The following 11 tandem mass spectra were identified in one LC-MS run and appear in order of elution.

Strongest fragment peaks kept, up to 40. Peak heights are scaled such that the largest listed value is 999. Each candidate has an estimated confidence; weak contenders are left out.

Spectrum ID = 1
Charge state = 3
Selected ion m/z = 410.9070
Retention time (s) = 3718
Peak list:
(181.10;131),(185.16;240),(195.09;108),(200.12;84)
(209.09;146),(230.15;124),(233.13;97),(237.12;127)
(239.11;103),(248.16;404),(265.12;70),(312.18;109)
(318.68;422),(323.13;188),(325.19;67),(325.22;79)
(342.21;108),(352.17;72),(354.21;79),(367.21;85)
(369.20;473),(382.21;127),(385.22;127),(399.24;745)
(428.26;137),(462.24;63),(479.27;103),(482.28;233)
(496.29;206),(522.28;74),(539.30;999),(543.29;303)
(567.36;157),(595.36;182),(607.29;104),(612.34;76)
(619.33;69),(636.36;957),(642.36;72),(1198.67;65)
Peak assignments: 539.30 -> y5, 636.36 -> y6, 399.24 -> b4, 369.20 -> y3, 318.68 -> y6 2+, 482.28 -> y4, 496.29 -> b5, 595.36 -> b6, 567.36 -> a6, 382.21 -> b4-NH3, 312.18 -> y2, 195.09 -> int(GH), 342.21 -> b3, 233.13 -> y4-NH3 2+, 200.12 -> b4 2+, 522.28 -> y5-NH3, 352.17 -> y3-NH3, 619.33 -> y6-NH3, 325.19 -> b3-NH3
ID: KNVGPVPGIGHR
Certainty: 99%
Precursor mass error: -0.1 ppm
Explained intensity: 65%
Observed mass: 1229.699 Da

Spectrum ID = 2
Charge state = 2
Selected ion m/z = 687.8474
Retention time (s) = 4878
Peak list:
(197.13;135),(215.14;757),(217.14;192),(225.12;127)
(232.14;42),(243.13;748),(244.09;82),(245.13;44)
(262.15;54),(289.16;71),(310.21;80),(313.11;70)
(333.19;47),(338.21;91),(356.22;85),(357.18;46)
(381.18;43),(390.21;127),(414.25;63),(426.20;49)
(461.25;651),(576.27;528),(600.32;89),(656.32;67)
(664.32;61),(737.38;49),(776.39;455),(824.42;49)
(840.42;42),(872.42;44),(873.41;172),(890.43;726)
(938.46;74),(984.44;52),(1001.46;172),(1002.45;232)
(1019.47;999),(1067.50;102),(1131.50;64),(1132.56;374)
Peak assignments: 1019.47 -> y10, 215.14 -> a2, 243.13 -> b2, 890.43 -> y9, 461.25 -> y5, 576.27 -> y6, 776.39 -> y8, 1132.56 -> y11, 1002.45 -> y10-NH3, 873.41 -> y9-NH3, 1001.46 -> y10-H2O, 390.21 -> y4, 225.12 -> b2-H2O, 338.21 -> b3-H2O, 356.22 -> b3, 244.09 -> int(EN), 262.15 -> y2, 333.19 -> y3, 357.18 -> int(IEN), 872.42 -> y9-H2O
ID: ELIENSIDAGASR
Certainty: 99%
Precursor mass error: +1.1 ppm
Explained intensity: 82%
Observed mass: 1373.680 Da

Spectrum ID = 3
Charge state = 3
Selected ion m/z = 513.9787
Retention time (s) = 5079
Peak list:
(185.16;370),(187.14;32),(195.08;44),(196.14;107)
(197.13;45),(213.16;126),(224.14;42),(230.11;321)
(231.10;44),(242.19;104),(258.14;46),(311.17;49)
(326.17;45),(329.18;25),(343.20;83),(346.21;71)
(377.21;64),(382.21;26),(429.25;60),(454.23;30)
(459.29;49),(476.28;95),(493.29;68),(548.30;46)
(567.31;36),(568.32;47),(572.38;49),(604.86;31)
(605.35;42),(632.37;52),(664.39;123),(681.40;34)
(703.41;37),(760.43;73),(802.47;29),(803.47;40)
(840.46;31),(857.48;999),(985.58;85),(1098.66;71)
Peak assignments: 857.48 -> y9, 185.16 -> a2, 230.11 -> int(TQ), 213.16 -> b2, 664.39 -> y13 2+, 242.19 -> int(LK), 476.28 -> y4, 985.58 -> y10, 343.20 -> int(TQL), 760.43 -> y8, 1098.66 -> y11, 493.29 -> y10 2+, 377.21 -> y3, 429.25 -> y9 2+, 632.37 -> y6, 311.17 -> int(VTQ-H2O), 605.35 -> y12-NH3 2+, 703.41 -> y7, 840.46 -> y9-NH3, 604.86 -> y12-H2O 2+, 382.21 -> int(PGAGV), 329.18 -> int(VTQ)
ID: IVTQLKPGAGVVTTR
Certainty: 99%
Precursor mass error: -0.1 ppm
Explained intensity: 78%
Observed mass: 1538.914 Da

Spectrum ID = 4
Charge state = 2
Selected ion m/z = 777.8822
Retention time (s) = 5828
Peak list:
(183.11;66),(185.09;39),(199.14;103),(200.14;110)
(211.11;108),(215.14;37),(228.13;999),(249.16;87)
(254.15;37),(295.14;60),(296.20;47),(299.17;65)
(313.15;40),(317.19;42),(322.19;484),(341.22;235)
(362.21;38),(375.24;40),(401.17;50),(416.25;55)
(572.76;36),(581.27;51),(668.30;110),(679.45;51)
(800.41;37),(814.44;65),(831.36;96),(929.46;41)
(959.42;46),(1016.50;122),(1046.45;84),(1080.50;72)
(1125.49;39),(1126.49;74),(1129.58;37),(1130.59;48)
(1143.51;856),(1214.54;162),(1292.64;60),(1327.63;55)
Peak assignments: 228.13 -> b2, 1143.51 -> y10, 322.19 -> y2, 341.22 -> b3, 1214.54 -> y11, 668.30 -> y6, 200.14 -> a2, 211.11 -> b2-NH3, 831.36 -> y7, 1046.45 -> y9, 1126.49 -> y10-NH3, 299.17 -> int(NIA), 295.14 -> int(PSQ-H2O), 1327.63 -> y12, 581.27 -> y5, 959.42 -> y8, 313.15 -> int(PSQ), 185.09 -> int(PS), 1125.49 -> y10-H2O
ID: INIAPSQYSSGDFR
Certainty: 99%
Precursor mass error: +1.6 ppm
Explained intensity: 76%
Observed mass: 1553.750 Da

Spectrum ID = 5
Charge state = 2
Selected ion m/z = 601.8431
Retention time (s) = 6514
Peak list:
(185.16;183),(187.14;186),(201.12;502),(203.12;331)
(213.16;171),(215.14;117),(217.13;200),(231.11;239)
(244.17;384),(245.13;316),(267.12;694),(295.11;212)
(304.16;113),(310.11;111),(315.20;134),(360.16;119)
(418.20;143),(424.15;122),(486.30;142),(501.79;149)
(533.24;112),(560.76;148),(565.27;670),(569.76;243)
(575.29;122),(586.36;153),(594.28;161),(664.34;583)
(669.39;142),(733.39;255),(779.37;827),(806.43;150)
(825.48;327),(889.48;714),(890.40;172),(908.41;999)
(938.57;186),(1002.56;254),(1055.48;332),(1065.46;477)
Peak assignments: 889.48 -> y9, 201.12 -> b2, 244.17 -> y2, 825.48 -> y9-CH4SO, 733.39 -> y7, 1002.56 -> y10, 938.57 -> y10-CH4SO, 586.36 -> y6, 501.79 -> y10 2+, 669.39 -> y7-CH4SO, 315.20 -> y3
ID: SIIGVM(ox)SLAAPK
Certainty: 99%
Precursor mass error: -2.0 ppm
Explained intensity: 28%
Observed mass: 1201.672 Da
Apparently also in the isolation window: M(ox)FEDVFNER (2+), giving 295.11 -> b2, 304.16 -> y2, 418.20 -> y3, 424.15 -> b3, 565.27 -> y4, 664.34 -> y5, 779.37 -> y6, 908.41 -> y7, 1055.48 -> y8

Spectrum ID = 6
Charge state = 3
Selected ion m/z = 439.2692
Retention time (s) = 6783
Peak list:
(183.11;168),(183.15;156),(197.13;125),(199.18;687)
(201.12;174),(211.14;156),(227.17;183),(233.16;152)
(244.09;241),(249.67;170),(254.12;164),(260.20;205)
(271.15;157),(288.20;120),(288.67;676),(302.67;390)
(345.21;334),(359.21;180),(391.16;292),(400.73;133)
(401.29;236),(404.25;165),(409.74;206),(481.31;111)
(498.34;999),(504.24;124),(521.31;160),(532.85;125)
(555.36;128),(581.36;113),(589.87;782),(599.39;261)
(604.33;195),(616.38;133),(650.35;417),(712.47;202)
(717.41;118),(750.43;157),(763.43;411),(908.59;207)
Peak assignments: 498.34 -> y4, 589.87 -> y10 2+, 199.18 -> int(LI-CO), 302.67 -> b5 2+, 599.39 -> y5, 401.29 -> y3, 908.59 -> y8, 409.74 -> b7 2+, 712.47 -> y6, 604.33 -> b5, 227.17 -> int(LI), 359.21 -> b6 2+, 249.67 -> y4 2+, 271.15 -> int(NR), 211.14 -> int(PL), 183.15 -> int(PL-CO), 400.73 -> b7-H2O 2+, 197.13 -> int(PV), 532.85 -> y9 2+, 288.20 -> y2, 717.41 -> b6, 581.36 -> y10-NH3 2+, 481.31 -> y4-NH3
ID: HNRPVLTPLIR
Certainty: 99%
Precursor mass error: -2.0 ppm
Explained intensity: 59%
Observed mass: 1314.786 Da

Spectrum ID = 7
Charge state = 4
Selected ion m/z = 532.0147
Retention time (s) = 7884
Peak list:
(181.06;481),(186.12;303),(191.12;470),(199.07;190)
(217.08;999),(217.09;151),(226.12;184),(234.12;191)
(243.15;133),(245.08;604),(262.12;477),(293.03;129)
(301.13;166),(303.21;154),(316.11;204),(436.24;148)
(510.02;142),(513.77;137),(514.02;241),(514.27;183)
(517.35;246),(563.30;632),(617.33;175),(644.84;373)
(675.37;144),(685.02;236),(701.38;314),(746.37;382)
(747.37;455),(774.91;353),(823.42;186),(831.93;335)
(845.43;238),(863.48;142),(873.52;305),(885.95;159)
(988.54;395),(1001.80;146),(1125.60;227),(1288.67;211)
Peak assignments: 217.08 -> a2, 563.30 -> y9 2+, 245.08 -> b2, 262.12 -> int(FN), 988.54 -> y8, 644.84 -> y10 2+, 774.91 -> y12 2+, 831.93 -> y13 2+, 701.38 -> y11 2+, 873.52 -> y7, 517.35 -> y4, 1125.60 -> y9, 1288.67 -> y10, 316.11 -> b3, 234.12 -> int(FN-CO), 823.42 -> y13-NH3 2+, 301.13 -> int(YH), 303.21 -> y2
ID: DEAFNFIYHDNLETLKR
Certainty: 99%
Precursor mass error: +1.0 ppm
Explained intensity: 56%
Observed mass: 2124.030 Da
Apparently also in the isolation window: APGKYEEFLNKVEADANVK (4+), giving 226.12 -> b3, 617.33 -> y6, 746.37 -> y7, 845.43 -> y8

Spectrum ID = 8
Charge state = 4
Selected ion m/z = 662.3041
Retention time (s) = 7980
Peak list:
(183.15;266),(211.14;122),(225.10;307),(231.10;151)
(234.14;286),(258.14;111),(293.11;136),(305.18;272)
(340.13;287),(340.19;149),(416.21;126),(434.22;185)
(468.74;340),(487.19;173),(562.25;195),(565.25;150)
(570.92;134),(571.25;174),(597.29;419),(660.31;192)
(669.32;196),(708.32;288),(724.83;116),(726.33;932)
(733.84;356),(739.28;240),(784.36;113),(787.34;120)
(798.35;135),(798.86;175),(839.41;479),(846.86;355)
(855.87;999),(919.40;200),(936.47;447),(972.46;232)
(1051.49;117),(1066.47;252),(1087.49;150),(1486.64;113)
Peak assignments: 855.87 -> b14 2+, 726.33 -> y6, 839.41 -> y7, 936.47 -> y8, 597.29 -> y5, 733.84 -> b12 2+, 846.86 -> b14-H2O 2+, 468.74 -> y8 2+, 225.10 -> b2, 708.32 -> y6-H2O, 340.13 -> b3, 234.14 -> y2, 305.18 -> y3, 183.15 -> int(PL-CO), 739.28 -> b6, 669.32 -> b11 2+, 562.25 -> b9 2+, 660.31 -> b11-H2O 2+, 434.22 -> y4, 798.86 -> b13 2+ isotope, 571.25 -> b14 3+ isotope, 487.19 -> b4, 231.10 -> int(TE), 340.19 -> int(PLE), 293.11 -> int(EY), 798.35 -> b13 2+, 570.92 -> b14 3+, 416.21 -> y4-H2O, 211.14 -> int(PL), 1051.49 -> y9, 724.83 -> b12-H2O 2+
ID: HSDFHDLRDITEEDPLEYEASK
Certainty: 99%
Precursor mass error: -0.3 ppm
Explained intensity: 86%
Observed mass: 2645.187 Da

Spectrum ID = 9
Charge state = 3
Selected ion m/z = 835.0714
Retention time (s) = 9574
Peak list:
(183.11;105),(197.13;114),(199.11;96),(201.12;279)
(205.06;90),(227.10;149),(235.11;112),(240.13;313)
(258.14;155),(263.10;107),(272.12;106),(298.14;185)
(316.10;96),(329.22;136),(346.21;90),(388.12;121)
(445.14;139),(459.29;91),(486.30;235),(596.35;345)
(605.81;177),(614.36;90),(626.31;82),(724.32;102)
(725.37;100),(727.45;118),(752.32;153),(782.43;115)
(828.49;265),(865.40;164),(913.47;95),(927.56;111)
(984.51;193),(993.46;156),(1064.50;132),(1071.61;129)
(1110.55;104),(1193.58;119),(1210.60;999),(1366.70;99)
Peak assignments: 1210.60 -> y10, 596.35 -> y5, 240.13 -> b3-H2O, 201.12 -> b2, 984.51 -> y8, 298.14 -> int(PEA), 605.81 -> y10 2+, 258.14 -> b3, 752.32 -> int(PEAMWH), 227.10 -> int(PE), 1193.58 -> y10-NH3, 782.43 -> y6, 197.13 -> int(VP), 235.11 -> int(DF-CO), 263.10 -> int(DF), 272.12 -> int(GVD), 183.11 -> b2-H2O, 1366.70 -> y12, 199.11 -> int(PE-CO), 913.47 -> y7, 459.29 -> y4, 205.06 -> int(M(ox)G), 346.21 -> y3
ID: VTGVDFLEEM(ox)GVPEAMWHLQAK
Certainty: 90%
Precursor mass error: +0.0 ppm
Explained intensity: 65%
Observed mass: 2502.192 Da
Apparently also in the isolation window: LNNHFVWAQYKIPVYSSAM(ox)GSVTLQPTLR (4+), giving 486.30 -> y4, 614.36 -> y5, 626.31 -> b5, 725.37 -> b6, 727.45 -> y6, 828.49 -> y7, 927.56 -> y8, 1071.61 -> y10, 1110.55 -> b9

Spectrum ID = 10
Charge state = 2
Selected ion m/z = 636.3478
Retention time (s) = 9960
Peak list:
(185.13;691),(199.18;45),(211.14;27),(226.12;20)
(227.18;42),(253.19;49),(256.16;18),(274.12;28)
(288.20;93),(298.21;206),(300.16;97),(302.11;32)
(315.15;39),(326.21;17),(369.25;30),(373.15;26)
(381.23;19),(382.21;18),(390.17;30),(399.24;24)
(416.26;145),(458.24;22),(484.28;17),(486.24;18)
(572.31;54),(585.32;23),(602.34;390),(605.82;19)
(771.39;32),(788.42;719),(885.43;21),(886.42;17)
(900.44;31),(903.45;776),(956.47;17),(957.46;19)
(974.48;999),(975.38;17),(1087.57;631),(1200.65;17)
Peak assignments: 974.48 -> y7, 903.45 -> y6, 788.42 -> y5, 185.13 -> b2, 1087.57 -> y8, 602.34 -> y4, 298.21 -> b3, 416.26 -> y3, 300.16 -> int(LAD), 288.20 -> y2, 199.18 -> int(LL-CO), 227.18 -> int(LL), 315.15 -> int(WQ), 302.11 -> int(DW), 771.39 -> y5-NH3, 369.25 -> b4, 274.12 -> int(DW-CO), 373.15 -> int(ADW), 399.24 -> y3-NH3, 585.32 -> y4-NH3, 885.43 -> y6-H2O, 957.46 -> y7-NH3, 486.24 -> int(LADW), 484.28 -> b5, 886.42 -> y6-NH3, 956.47 -> y7-H2O, 1200.65 -> y9
ID: ALLADWWQLR
Certainty: 99%
Precursor mass error: -0.9 ppm
Explained intensity: 94%
Observed mass: 1270.681 Da

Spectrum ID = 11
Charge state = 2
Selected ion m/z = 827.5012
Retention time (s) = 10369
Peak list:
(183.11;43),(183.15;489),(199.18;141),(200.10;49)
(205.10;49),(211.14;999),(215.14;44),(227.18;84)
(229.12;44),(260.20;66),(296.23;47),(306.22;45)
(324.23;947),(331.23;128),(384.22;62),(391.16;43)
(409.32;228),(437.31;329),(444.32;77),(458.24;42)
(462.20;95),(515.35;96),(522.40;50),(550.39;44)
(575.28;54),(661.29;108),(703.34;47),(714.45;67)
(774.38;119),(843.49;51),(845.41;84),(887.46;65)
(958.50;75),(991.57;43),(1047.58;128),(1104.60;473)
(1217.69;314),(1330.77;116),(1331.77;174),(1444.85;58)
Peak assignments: 211.14 -> b2, 324.23 -> b3, 183.15 -> a2, 1104.60 -> y11, 437.31 -> b4, 1217.69 -> y12, 409.32 -> a4, 1331.77 -> y13 isotope, 199.18 -> int(II-CO), 331.23 -> y3, 1047.58 -> y10, 1330.77 -> y13, 515.35 -> y5, 227.18 -> int(II), 444.32 -> y4, 714.45 -> y7, 260.20 -> y2, 384.22 -> int(AQAI), 843.49 -> y8, 522.40 -> a5, 205.10 -> int(GF), 200.10 -> int(AQ), 296.23 -> a3, 306.22 -> b3-H2O, 550.39 -> b5, 391.16 -> int(GGFE)
ID: LPIIIGGFEAQAIALK
Certainty: 99%
Precursor mass error: +0.8 ppm
Explained intensity: 85%
Observed mass: 1652.988 Da

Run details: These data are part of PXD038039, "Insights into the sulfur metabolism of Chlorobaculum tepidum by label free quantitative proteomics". Sample origin: Chlorobaculum tepidum TLS. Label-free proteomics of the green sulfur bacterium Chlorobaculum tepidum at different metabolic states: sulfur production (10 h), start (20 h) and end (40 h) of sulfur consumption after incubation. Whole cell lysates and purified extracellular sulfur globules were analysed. The sample: material: whole cell lysate; time: 20 hours post incubation. The proteins underwent trypsin digestion. Frag. method: HCD.